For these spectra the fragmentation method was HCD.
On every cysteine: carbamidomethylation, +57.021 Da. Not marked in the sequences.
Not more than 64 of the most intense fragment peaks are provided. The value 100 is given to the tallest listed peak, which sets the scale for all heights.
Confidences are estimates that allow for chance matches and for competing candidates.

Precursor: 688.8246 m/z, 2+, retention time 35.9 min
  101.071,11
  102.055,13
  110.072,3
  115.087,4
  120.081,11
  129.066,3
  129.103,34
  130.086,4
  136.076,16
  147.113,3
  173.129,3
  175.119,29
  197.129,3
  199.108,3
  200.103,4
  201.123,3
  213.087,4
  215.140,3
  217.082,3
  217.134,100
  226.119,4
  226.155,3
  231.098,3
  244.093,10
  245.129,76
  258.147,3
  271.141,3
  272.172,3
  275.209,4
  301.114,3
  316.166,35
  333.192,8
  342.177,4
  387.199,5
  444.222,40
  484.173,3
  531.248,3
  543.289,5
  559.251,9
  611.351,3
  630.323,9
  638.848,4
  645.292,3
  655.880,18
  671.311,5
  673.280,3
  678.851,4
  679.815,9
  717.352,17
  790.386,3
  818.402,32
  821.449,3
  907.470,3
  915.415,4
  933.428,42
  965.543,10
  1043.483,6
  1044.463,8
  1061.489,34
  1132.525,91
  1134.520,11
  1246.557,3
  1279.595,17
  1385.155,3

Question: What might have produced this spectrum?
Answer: PFAQDTSSVGPDR [99%]

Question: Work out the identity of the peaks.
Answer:
101.07 Q immonium
120.08 F immonium
175.12 y1
200.10 AQ internal
213.09 PD internal
217.08 DT internal
217.13 a2
244.09 QD internal
245.13 b2
316.17 b3
387.20 y3
444.22 b4
531.25 y10++
543.29 y5
559.25 b5
630.32 y6
679.82 precursor-H2O++
717.35 y7
818.40 y8
915.42 b9-H2O
933.43 b9
1043.48 y10-H2O
1044.46 y10-NH3
1061.49 y10
1132.53 y11
1279.60 y12

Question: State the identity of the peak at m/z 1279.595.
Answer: m/z 1279.595, ion y12, the last 12 residues (FAQDTSSVGPDR), charge 1+.

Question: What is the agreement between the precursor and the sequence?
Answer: The error is -1.6 ppm, given a calculated m/z of 688.8257.